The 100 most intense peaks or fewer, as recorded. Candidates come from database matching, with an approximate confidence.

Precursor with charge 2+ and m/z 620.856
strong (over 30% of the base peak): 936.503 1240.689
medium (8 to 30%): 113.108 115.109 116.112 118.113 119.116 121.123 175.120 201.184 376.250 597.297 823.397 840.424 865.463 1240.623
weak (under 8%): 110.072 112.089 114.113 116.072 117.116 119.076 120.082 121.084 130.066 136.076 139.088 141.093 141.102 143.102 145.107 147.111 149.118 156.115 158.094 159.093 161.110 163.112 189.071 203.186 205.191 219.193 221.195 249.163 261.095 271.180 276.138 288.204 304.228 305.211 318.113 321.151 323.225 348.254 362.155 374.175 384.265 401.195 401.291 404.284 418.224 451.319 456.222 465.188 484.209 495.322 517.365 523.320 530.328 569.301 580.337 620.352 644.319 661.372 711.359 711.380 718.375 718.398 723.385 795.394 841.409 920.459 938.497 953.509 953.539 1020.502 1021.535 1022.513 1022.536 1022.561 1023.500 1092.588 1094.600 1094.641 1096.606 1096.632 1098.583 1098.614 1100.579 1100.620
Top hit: [iTRAQ8plex]-AFGMELLR (prob. 0.99)
PTMs: an iTRAQ 8-plex tag on the N-terminus
Share of listed intensity explained: 32%
Bonds covered: 7 of 7
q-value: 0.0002
Stretches of unproven order: none
Assigned peaks: 865.463: y7, 175.120: y1, 376.250: b1, 115.109: reporter ion, 840.424: b5, 118.113: reporter ion, 116.112: reporter ion, 119.116: reporter ion, 113.108: reporter ion, 718.398: y6, 117.116: reporter ion, 114.113: reporter ion, 580.337: b3, 401.291: y3, 523.320: b2, 953.509: b6, 158.094: y1-NH3, 271.180: y2-NH3, 711.380: b4, 318.113: int. GME, 288.204: y2, 530.328: y4, 112.089: imm(R-NH3), 495.322: a2, 348.254: a1, 384.265: y3-NH3, 661.372: y5, 374.175: int. MEL

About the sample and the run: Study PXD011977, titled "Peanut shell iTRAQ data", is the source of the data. Derived from Arachis hypogaea. The sample: run type: fraction series; material: shell; extract: high-pH reversed-phase peptide fraction; itraq channels: mixed treatment conditions. The enzyme used for digestion was trypsin. The mass spectrometer used for acquisition was TripleTOF 5600.